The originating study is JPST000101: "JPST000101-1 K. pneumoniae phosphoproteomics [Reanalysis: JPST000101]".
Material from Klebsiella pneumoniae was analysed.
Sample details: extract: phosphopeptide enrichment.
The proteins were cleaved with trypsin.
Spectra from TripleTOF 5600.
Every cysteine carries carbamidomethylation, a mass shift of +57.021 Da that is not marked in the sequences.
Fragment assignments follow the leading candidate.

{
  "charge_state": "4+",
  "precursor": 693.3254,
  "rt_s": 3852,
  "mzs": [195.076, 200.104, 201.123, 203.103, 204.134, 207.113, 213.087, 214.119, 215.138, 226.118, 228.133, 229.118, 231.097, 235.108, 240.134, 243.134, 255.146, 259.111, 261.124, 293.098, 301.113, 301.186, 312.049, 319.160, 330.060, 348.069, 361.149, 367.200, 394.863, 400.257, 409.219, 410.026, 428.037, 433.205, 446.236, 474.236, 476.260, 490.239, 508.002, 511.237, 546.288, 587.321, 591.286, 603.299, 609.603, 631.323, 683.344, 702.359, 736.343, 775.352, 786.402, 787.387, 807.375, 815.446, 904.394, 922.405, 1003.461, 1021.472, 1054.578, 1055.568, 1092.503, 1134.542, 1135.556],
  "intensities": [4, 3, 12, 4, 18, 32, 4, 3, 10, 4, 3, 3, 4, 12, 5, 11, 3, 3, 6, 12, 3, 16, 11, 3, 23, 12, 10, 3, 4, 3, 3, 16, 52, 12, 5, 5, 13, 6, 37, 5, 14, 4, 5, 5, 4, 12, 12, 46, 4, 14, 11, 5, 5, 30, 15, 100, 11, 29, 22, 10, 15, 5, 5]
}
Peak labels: 204.134 y2 +GK, 319.160 y3 +D, 433.205 y4 +N, 546.288 y5 +I, 683.344 y6 +H, 1092.503 y9 +DFF, 490.239 b4, 807.375 b7 +PYG, 922.405 b8 +D, 1021.472 b9 +V, 511.237 b9++, 1134.542 b10 +I, 904.394 b8-H2O, 1003.461 b9-H2O, 301.113 internal-GQD, 1135.556 b10 iso1
Proposed peptides:
- DAFRPYGDVIETEGQDFFHINDGK 90%
Mods: none | Cleavages seen: 11 of 23 | Organism: Klebsiella pneumoniae | Neutral mass: 2769.272 Da | Order taken from the database: D1-R4, P5-G7, E11-Q15, D16-F18, G23-K24